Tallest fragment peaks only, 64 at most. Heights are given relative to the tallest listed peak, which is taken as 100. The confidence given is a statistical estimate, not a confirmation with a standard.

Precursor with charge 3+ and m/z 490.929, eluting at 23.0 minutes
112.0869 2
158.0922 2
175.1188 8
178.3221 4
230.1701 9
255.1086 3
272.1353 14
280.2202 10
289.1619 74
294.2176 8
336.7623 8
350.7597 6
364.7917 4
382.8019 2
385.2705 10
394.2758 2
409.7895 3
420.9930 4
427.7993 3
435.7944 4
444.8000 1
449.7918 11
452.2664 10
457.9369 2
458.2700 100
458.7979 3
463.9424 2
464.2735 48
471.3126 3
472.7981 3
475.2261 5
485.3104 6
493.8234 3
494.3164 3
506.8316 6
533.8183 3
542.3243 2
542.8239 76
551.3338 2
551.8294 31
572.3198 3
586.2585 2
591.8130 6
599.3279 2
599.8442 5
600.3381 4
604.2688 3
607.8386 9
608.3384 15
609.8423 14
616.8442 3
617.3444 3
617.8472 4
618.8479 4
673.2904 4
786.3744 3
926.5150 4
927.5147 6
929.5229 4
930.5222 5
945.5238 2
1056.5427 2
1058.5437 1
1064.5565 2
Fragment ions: y1 (175.1188) | y2 (289.1619) | y4 (475.2261) | y5 (604.2688) | b1²⁺ (294.2176) | b2²⁺ (350.7597) | b6²⁺ (591.8130) | y1-NH3 (158.0922) | y2-NH3 (272.1353) | y5-H2O (586.2585) | y6-H3PO4 (673.2904) | y7-H3PO4 (786.3744) | b3-H3PO4²⁺ (385.2705) | b4-H3PO4²⁺ (449.7918) | b5-H3PO4²⁺ (485.3104) | b6-H3PO4²⁺ (542.8239) | b7-H3PO4²⁺ (599.8442) | precursor-H3PO4³⁺ (458.2700) | imm R-NH3 (112.0869) | intact tag (230.1701)
Candidates: {"(tmt)-K(tmt)LS(ph)EADNR": "high, 99%"}
PTMs: a TMT 6/10/11-plex tag on the N-terminus, a TMT 6/10/11-plex tag on K1 and phosphorylation on S3 | Elemental formula: C53[13C]8H106N15[15N]2O22P | Calculated monoisotopic mass: 1469.7645 Da | Explained intensity: 58% | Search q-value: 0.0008 | Protein: Translocon-associated protein subunit gamma (Ssr3, Q9DCF9) | Residues: 103-110 | Taxon: Mus musculus | Neutral mass: 1469.765 Da | Residues the ladder does not order: A5-D6

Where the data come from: Organism: Mus musculus. Sample conditions: strain: C57BL/6J; material: quadriceps muscle; extract: TiO2 phosphopeptide enrichment (acetyl-lysine flow-through); sex: male; mixed groups: young, aged, aged + Corylin, pooled reference. Enzymatic digestion was performed using trypsin. Acquisition was done on Orbitrap Fusion Lumos.